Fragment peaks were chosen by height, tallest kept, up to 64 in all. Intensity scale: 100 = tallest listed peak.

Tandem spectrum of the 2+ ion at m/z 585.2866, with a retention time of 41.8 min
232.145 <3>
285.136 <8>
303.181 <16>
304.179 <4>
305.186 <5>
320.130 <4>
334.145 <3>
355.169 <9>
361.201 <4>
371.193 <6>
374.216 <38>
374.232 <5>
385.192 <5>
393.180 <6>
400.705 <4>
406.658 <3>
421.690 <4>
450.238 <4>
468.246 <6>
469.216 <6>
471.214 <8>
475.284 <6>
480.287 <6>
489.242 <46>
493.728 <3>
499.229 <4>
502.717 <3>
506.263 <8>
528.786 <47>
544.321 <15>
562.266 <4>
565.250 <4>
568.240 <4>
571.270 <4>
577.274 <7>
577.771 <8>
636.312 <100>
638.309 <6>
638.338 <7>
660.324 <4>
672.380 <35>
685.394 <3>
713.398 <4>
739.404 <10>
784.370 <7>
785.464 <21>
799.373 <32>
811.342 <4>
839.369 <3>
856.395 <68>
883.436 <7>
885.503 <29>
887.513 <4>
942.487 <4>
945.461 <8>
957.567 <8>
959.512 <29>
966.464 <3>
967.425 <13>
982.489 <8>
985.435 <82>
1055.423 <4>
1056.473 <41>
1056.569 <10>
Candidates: {"LAEGYFDAAGR": 0.99}
Mods: none
Formula: C52H76N14O17
Mass error: +6.3 ppm
Matched intensity: 52%
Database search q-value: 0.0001
Protein: Glutathione S-transferase LANCL1 (LANCL1, O43813)
Position in protein: 17-27
Organism: Homo sapiens
Measured neutral mass: 1168.559 Da
Cleavage: one end was not made by the enzyme
Stretches of unproven order: G10-R11
Fragment annotation: y2 232.145, y3 303.181, b4 371.193, y4 374.216, y5 489.242, y6 636.312, y7 799.373, y8-NH3 839.369, y8 856.395, y9-H2O 967.425, y9 985.435, y10 1056.473

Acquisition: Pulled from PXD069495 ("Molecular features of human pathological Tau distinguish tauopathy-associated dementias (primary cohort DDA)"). Sample organism: Homo sapiens. Experimental condition: material: cerebral cortex; clinical group: Alzheimer disease; extract: sarkosyl-insoluble fraction. The protein sample was treated with trypsin for digestion. What were the spectra measured on? timsTOF Pro.